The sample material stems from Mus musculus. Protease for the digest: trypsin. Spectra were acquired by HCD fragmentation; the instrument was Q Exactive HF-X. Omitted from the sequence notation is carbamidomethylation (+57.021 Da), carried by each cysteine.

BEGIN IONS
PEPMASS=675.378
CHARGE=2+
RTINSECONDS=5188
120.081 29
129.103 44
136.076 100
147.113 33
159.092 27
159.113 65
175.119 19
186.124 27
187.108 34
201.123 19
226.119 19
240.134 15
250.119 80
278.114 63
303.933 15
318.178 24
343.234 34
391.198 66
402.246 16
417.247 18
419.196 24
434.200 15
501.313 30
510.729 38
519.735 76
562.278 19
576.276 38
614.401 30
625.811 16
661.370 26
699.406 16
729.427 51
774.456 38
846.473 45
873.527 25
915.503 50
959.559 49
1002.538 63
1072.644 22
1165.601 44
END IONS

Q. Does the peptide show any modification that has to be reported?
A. The answer is no.

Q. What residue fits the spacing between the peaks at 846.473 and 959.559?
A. The residue mass of leucine or isoleucine (L/I) is 113.084, which matches the gap of 113.086.

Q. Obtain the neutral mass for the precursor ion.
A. The expression (m/z − 1.00728) × 2 evaluates to 1348.741 Da.

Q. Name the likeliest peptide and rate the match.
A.
- NYIIFVEQPVK	high

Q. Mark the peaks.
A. {"immonium F": 120.081, "y1-H2O": 129.103, "immonium Y": 136.076, "y1": 147.113, "a2": 250.119, "b2": 278.114, "y3": 343.234, "b3": 391.198, "y6": 699.406, "y7": 846.473, "y8": 959.559, "y9": 1072.644}
Likely co-fragmented peptide: SVYSWDIVVQR (2+, m/z 676.35): y1 175.119, b2 187.108, y3 402.246, y4 501.313, y5 614.401, y6 729.427, y7 915.503, y8 1002.538, y9 1165.601